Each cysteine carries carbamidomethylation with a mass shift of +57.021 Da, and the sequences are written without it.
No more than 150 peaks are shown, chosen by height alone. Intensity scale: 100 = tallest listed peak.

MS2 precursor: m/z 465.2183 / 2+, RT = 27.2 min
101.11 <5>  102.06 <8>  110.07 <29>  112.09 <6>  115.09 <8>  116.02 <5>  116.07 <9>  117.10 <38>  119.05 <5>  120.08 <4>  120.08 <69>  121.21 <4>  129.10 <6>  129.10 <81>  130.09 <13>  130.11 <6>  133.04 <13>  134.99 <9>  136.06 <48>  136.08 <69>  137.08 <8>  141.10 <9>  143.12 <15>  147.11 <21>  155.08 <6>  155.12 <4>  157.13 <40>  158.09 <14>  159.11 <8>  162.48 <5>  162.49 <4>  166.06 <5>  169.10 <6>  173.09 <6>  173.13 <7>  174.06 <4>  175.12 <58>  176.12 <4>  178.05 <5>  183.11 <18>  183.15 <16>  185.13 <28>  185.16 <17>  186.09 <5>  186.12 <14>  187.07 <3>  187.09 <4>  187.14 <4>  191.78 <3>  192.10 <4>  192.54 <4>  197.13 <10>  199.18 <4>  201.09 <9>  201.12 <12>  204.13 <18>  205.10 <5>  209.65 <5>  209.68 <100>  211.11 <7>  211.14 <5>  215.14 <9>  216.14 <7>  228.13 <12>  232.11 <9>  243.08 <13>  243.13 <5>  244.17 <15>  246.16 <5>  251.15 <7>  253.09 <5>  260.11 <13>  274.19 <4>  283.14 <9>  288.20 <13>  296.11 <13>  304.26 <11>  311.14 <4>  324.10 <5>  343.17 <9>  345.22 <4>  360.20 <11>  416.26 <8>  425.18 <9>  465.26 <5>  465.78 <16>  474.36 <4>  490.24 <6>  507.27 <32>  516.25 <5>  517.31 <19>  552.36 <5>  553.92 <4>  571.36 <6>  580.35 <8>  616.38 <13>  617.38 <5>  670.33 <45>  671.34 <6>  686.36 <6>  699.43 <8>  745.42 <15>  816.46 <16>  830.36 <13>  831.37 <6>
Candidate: VCYFNAR
Confidence: 99%
Lower-ranked matches: none close
Modified residues: only the fixed ones | Chemical formula: C41H60N12O11S | Error: -0.5 ppm | Explained intensity: 29% | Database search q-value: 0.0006 | Neutral mass: 928.422 Da
Ions assigned: 120.08 = F immonium, 136.08 = Y immonium, 175.12 = y1, 670.33 = y5, 507.27 = y4, 158.09 = y1-NH3, 133.04 = C(cam) immonium, 260.11 = b2, 830.36 = y6, 360.20 = y3, 232.11 = a2, 425.18 = internal YFN, 343.17 = y3-NH3, 137.08 = Y immonium M+1, 112.09 = R-NH3 immonium, 490.24 = y4-NH3, 671.34 = y5 M+1, 831.37 = y6 M+1, 246.16 = y2, 176.12 = y1 M+1

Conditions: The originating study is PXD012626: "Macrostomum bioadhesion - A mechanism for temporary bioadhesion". Species of origin: Macrostomum lignano. Conditions of this sample: strain: DV1. Peptides were generated by digestion with trypsin. How were the spectra acquired? On Q Exactive, using HCD.